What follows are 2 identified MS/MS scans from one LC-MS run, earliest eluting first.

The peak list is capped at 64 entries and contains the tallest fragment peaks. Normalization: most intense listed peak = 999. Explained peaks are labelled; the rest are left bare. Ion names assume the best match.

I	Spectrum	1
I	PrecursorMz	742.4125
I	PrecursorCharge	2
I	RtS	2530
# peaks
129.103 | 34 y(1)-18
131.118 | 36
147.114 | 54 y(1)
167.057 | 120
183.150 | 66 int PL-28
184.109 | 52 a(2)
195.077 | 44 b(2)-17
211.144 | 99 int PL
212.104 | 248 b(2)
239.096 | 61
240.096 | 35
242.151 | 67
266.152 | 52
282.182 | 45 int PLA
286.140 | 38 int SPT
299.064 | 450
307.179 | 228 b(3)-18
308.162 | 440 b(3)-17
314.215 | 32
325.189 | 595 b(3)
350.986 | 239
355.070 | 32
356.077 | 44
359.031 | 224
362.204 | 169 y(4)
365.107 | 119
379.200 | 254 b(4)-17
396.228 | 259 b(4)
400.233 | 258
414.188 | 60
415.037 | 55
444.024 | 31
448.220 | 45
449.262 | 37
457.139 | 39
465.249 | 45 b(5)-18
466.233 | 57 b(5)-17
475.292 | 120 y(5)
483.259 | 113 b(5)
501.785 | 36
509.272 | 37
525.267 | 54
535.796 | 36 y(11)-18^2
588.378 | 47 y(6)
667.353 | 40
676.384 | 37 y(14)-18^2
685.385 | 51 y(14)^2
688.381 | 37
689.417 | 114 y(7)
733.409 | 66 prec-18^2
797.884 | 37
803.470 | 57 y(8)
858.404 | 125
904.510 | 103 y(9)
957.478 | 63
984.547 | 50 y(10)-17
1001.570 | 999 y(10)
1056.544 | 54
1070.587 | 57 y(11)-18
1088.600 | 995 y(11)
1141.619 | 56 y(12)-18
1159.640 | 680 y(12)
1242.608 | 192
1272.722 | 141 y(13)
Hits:
1. NPLASPTNTLLGSAK (0.99)
PTMs: none
Molecular formula: C64H110N18O22
Matched intensity: 70%
Precursor neutral mass: 1482.810 Da

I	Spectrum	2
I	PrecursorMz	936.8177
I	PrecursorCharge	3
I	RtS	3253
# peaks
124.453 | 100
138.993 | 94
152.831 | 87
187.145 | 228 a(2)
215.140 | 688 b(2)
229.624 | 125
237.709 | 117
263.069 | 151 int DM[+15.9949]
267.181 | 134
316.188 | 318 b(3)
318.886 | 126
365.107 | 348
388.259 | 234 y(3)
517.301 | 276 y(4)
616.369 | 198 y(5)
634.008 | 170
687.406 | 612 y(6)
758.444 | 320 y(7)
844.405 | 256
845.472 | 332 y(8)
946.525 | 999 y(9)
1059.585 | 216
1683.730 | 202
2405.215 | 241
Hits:
1. TLTPISSGTDSVLQDM[+15.9949]SLTSAAVEQIK (0.90)
PTMs: oxidation on M16
Molecular formula: C118H202N30O46S
Matched intensity: 66%
Precursor neutral mass: 2807.431 Da

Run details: Sample species: Homo sapiens. Peptide fragmentation: HCD.